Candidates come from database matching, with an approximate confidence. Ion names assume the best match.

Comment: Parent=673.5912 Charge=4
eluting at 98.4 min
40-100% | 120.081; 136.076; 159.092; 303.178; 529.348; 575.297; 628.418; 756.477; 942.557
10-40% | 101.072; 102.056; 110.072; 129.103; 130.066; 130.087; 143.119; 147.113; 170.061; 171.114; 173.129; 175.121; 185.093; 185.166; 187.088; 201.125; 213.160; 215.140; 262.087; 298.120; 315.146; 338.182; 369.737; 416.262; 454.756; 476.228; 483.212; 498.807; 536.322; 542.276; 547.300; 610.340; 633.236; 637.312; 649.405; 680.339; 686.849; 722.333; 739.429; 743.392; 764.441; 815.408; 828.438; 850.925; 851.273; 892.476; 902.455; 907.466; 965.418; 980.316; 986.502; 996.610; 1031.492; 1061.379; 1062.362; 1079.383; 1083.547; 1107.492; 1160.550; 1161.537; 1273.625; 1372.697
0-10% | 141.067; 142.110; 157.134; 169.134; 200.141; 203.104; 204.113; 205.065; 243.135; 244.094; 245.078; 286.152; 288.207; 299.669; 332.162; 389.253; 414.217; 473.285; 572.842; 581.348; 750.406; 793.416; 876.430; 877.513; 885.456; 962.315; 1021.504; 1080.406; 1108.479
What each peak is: y1 (175.121), y2 (303.178), y4 (473.285), y5 (610.340), y7 (902.455), y8 (1031.492), y9 (1160.550), y10 (1273.625), y10++ (637.312), y11 (1372.697), y11++ (686.849), y12++ (743.392), y14++ (828.438), y16++ (892.476), b4 (476.228), b5 (575.297), b6 (722.333), b9 (965.418), b9++ (483.212), b11 (1107.492), y2-NH3 (286.152), a5 (547.300), int(GEG) (244.094), immonium Q (101.072), immonium E (102.056), immonium H (110.072), immonium F (120.081), immonium Y (136.076)
Top hit: RDGFVM[Oxidation]GEGAAVLVLEEYEHAVQR [very strong]
Mods: oxidation on M6
Chemical formula: C117H183N33O38S
Theoretical neutral mass: 2690.3122 Da
Precursor error: +8.7 ppm
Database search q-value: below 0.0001
From protein: 3-oxoacyl-[acyl-carrier-protein] synthase, mitochondrial (OXSM, Q9NWU1)
Position in protein: 271-294
Protein's organism: Homo sapiens
Precursor neutral mass: 2690.336 Da

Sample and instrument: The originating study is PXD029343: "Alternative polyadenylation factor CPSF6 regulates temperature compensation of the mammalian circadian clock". Sample organism: Homo sapiens. Sample conditions: strain: U-2 OS; material: cells. Protease used: trypsin. Which instrument and fragmentation? Q Exactive HF and HCD.